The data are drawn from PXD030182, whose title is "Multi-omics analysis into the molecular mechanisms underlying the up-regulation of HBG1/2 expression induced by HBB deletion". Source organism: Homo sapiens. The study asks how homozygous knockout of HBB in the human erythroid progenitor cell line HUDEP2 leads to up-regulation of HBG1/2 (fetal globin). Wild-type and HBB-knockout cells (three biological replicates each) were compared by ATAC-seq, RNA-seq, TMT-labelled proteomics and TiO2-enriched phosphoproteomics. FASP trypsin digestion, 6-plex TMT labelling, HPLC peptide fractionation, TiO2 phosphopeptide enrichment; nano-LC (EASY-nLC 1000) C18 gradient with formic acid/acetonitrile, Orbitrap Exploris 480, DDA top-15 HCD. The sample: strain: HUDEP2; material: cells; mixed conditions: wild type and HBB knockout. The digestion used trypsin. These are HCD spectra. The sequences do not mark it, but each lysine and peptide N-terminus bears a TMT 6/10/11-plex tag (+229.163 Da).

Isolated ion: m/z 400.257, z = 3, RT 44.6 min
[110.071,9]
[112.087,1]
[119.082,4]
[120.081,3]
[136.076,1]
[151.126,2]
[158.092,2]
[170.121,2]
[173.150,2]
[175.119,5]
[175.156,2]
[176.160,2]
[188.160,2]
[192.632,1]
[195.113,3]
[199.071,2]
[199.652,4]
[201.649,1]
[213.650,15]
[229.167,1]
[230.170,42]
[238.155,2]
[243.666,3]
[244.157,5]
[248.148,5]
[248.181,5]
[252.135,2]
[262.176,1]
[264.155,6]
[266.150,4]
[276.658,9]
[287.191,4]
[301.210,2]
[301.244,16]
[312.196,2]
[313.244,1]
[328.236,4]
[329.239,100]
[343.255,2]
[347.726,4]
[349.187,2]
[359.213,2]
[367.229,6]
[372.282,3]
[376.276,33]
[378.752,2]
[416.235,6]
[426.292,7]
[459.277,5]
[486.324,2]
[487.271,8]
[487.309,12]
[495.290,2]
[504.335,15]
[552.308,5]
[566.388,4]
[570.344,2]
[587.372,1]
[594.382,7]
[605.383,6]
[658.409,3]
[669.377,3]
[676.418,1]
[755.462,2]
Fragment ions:
ion	m/z
y1	376.276
y2	504.335
y3	605.383
y4	676.418
b1	329.239
b2	426.292
b4	594.382
y2-H2O	486.324
y2-NH3	487.309
y2-NH3++	244.157
y3-H2O	587.372
y4-H2O	658.409
y5-H2O	755.462
a1	301.244
a4	566.388
PP internal	195.113
PPA internal	266.150
tag ion	230.170
Call: VPPATQK
Chance of being right: 0.99
Intensity explained: 62%
Bond coverage: 6 of 6
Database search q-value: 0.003
Measured neutral mass: 1197.749 Da
Order taken from the database: none